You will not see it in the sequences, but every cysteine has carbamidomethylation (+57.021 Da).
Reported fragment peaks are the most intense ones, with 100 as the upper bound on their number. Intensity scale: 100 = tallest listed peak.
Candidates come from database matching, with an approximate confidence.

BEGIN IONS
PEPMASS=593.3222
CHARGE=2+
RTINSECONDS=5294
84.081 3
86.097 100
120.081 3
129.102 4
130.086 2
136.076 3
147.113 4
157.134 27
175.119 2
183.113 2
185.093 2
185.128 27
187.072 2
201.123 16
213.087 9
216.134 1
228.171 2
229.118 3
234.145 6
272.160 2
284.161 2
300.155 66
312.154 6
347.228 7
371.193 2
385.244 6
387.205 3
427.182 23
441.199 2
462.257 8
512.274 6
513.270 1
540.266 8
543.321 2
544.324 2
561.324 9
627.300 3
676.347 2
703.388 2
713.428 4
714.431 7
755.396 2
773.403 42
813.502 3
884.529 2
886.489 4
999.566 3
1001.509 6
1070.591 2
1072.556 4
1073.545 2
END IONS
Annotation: 147.113 [y1] | 234.145 [y2] | 347.228 [y3] | 462.257 [y4] | 561.324 [y5] | 676.347 [y6] | 773.403 [y7] | 387.205 [y7++] | 886.489 [y8] | 1001.509 [y9] | 1072.556 [y10] | 185.128 [b2] | 300.155 [b3] | 129.102 [y1-H2O] | 130.086 [y1-NH3] | 216.134 [y2-H2O] | 755.396 [y7-H2O] | 157.134 [a2] | 272.160 [a3] | 183.113 [int. LS-H2O] | 185.093 [int. PD-CO] | 187.072 [int. AD] | 201.123 [int. LS] | 213.087 [int. PD] | 229.118 [int. DI] | 312.154 [int. PDV] | 427.182 [int. PDVD] | 441.199 [int. DIPD] | 540.266 [int. PDVDL] | 627.300 [int. PDVDLS] | 84.081 [imm(K-NH3)] | 86.097 [imm(L/I)]
Top candidate: IADIPDVDLSK
Estimated probability: 99%
Mods: none
Molecular formula: C52H88N12O19
Calculated monoisotopic mass: 1184.6289 Da
From protein: phosphoglucomutase (alpha-D-glucose-1,6-bisphosphate-dependent) (LOC100802730, I1LDX0)

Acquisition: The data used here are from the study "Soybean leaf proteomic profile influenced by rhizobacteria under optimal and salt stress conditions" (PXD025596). The sample derives from Glycine max. Peptides were produced with trypsin as the protease. Spectra from Q Exactive HF.